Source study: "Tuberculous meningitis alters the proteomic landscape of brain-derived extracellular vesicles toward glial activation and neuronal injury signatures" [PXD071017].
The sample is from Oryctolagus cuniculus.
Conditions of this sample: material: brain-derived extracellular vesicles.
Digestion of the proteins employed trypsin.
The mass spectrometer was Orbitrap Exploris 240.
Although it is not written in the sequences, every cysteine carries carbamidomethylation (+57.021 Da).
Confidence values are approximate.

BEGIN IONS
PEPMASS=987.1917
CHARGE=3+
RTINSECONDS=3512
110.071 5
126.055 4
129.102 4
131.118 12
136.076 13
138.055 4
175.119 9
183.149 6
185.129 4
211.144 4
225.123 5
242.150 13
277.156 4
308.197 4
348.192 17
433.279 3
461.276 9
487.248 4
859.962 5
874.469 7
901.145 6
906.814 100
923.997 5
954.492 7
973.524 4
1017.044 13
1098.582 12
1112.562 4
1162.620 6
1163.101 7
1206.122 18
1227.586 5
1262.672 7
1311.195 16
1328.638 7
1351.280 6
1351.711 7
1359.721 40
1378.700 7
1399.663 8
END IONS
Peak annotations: 175.119 (y1 +R); 1378.700 (y13); 859.962 (y16++ +ALR); 923.997 (y17++ +Q); 973.524 (y18++ +V); 1017.044 (y19++ +S); 1098.582 (y20++ +Y); 1162.620 (y21++ +Q); 1206.122 (y22++ +S); 1262.672 (y23++ +L); 1311.195 (y24++ +P); 874.469 (y24+++); 1359.721 (y25++ +P); 906.814 (y25+++); 242.150 (b2 +LQ); 225.123 (b2-NH3); 1163.101 (b21-NH3++); 183.149 (int. PL-CO); 185.129 (int. AL); 211.144 (int. PL); 308.197 (int. PPL); 136.076 (Imm-Y)
Sequences that fit:
1. LQPPLSQYSVQALRPGSQYEVSVSAVR (0.90)
Modifications: none
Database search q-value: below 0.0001
From protein: Tenascin-R (TNR, G1TEG5)
Order taken from the database: L1-Q2, A12-R14, P15-V26